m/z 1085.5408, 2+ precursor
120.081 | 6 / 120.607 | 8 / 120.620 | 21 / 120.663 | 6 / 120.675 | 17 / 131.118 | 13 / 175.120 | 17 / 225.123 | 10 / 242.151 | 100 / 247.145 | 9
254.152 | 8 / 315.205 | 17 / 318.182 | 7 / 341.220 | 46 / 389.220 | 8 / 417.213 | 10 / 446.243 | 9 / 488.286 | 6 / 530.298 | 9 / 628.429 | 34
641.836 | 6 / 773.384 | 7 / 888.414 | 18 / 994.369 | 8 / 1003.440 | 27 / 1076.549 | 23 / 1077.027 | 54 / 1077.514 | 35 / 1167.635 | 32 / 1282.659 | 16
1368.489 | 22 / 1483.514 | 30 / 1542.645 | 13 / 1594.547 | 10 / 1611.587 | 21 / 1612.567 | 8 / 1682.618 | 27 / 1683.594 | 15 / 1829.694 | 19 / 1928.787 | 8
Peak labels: 175.12 = y_1, 628.43 = y_5, 1167.64 = y_9, 1282.66 = y_10, 641.84 = y_10^2, 254.15 = b_3, 417.21 = b_4, 530.30 = b_5, 773.38 = b_7, 888.41 = b_8, 1003.44 = b_9, 1542.65 = b_13, 389.22 = a_4, 1077.03 = p-NH3^2, 120.08 = imm F
ID: PGVYLNEDDYNFDIALRR
Est. probability: 90%
Matched intensity: 35%
Cleavages seen: 8 of 17
From protein: Small ribosomal subunit protein bS21 (rpsU, Q72B46)
Protein positions: 5-22
Taxon: Nitratidesulfovibrio vulgaris

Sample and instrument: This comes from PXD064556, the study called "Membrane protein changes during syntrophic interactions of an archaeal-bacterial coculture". Species listed for the study: Nitratidesulfovibrio vulgaris str. Hildenborough and Methanococcus maripaludis S2. Recorded for this sample: material: whole cells; medium: CCMA medium, anaerobic, 37 °C; time: stationary phase. The enzyme used for digestion was trypsin. The instrument was Orbitrap Exploris 480, and the fragmentation method was HCD.